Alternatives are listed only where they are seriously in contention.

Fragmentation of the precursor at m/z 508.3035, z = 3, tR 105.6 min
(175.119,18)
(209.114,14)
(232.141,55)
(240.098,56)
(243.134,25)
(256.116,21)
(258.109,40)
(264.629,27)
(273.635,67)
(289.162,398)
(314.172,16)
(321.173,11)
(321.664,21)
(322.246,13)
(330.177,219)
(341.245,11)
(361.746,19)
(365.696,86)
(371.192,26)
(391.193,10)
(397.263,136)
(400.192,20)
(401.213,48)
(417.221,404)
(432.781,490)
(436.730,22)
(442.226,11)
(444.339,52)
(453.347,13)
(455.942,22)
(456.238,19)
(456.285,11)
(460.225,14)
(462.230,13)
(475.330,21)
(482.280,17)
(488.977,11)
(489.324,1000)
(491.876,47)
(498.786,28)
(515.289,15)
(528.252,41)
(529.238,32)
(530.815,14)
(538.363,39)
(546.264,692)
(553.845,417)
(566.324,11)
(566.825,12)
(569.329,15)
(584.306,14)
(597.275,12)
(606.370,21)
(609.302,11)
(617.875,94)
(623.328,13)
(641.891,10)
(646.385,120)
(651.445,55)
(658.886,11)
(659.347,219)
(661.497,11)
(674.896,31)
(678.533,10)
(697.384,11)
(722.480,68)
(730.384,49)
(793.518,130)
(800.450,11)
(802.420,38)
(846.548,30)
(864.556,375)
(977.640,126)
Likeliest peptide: TPLLLIAAAIEQGGR, probability 98%
Monoisotopic mass: 1521.8879 Da
Share of listed intensity explained: 55%
Bond coverage: 10 of 14
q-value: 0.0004
Precursor neutral mass: 1521.889 Da
Matched peaks:
  175.119 y1
  209.114 y4(2+)
  232.141 y2
  240.098 internal EQ-18
  243.134 internal IE
  258.109 internal EQ
  264.629 y5-18(2+)
  273.635 y5(2+)
  289.162 y3
  314.172 internal AIE
  321.173 y6-18(2+)
  321.664 y6-17(2+)
  330.177 y6(2+)
  365.696 y7(2+)
  371.192 internal IEQ
  400.192 y4-17
  401.213 y8(2+)
  417.221 y4
  436.730 y9(2+)
  442.226 internal AIEQ
  453.347 internal LLLI
  528.252 y5-18
  529.238 y5-17
  538.363 b5
  546.264 y5
  651.445 b6
  659.347 y6
  722.480 b7
  730.384 y7
  793.518 b8
  846.548 b9-18
  864.556 b9
  977.640 b10

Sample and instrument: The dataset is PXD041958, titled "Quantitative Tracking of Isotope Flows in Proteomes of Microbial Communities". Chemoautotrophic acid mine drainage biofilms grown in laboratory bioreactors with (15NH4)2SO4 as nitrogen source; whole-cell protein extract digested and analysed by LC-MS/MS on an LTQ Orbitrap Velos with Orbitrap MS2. The sample: organism: acid mine drainage microbial community; material: biofilm; time: time point 0; setting: laboratory bioreactor, 40 °C, aerobic. Proteins were subjected to digestion with trypsin. Measured on LTQ Orbitrap Velos (CID).